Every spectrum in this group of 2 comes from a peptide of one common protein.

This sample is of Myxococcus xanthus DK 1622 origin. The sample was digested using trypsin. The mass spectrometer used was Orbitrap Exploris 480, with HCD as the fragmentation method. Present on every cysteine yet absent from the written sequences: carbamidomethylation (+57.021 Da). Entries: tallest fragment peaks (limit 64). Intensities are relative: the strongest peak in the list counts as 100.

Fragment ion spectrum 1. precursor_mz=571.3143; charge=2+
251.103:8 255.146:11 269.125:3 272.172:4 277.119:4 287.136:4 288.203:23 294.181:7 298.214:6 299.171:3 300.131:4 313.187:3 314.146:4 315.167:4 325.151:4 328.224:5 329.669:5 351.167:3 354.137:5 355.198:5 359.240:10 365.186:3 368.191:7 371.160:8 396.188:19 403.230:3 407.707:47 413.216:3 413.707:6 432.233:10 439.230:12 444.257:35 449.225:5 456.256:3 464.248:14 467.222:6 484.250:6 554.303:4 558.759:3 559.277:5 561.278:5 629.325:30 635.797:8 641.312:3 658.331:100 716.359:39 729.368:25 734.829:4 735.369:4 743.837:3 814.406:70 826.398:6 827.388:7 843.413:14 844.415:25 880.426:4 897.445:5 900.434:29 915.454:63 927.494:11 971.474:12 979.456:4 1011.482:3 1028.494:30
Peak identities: 288.203 [y2+], 403.230 [y3+], 629.325 [y5+], 315.167 [y5++], 716.359 [y6+], 844.415 [y7+], 915.454 [y8+], 298.214 [b3+], 827.388 [y7-NH3+], 413.707 [y7-H2O++], 897.445 [y8-H2O+], 449.225 [y8-H2O++], 269.125 [int(AQS-H2O)], 287.136 [int(AQS)], 313.187 [int(LAQ)]
Call: LLAQSPEDLR
Certainty: very strong, 99%
Another precursor seems to contribute: LGAGNAPEWAR (2+, m/z 571.29): 299.171 [b4+], 413.216 [b5+], 432.233 [y3+], 484.250 [b6+], 561.278 [y4+], 658.331 [y5+], 729.368 [y6+], 843.413 [y7+], 900.434 [y8+], 971.474 [y9+], 1028.494 [y10+]

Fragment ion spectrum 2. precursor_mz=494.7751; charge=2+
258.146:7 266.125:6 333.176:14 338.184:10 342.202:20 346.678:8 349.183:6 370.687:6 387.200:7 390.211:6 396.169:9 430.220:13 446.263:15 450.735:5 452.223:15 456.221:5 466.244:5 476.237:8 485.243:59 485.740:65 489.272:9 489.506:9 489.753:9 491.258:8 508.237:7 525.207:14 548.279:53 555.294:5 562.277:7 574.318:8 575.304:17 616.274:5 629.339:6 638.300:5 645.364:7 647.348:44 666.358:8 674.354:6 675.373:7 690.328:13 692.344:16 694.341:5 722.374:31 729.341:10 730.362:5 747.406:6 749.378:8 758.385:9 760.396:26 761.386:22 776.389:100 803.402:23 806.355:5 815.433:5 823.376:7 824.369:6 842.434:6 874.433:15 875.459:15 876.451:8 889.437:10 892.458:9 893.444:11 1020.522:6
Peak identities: 390.211 [y3+], 491.258 [y4+], 548.279 [y5+], 647.348 [y6+], 776.389 [y7+], 875.459 [y8+], 342.202 [b3+], 629.339 [y6-H2O+], 758.385 [y7-H2O+], 258.146 [int(VGT)]
Call: LVEVGTTNR
Certainty: very strong, 99%
Another precursor seems to contribute: QWSHGEVKKPETINYR (4+, m/z 493.76): 338.184 [y2+], 452.223 [y3+], 666.358 [y5+], 824.369 [b7+], 892.458 [y7+]

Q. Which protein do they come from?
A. L-seryl-tRNA(Sec) selenium transferase (selA, Q1D729).

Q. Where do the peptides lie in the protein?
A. LVEVGTTNR (200-208), LLAQSPEDLR (357-366).

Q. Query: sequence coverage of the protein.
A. Out of 465 residues, 19; that is 4%.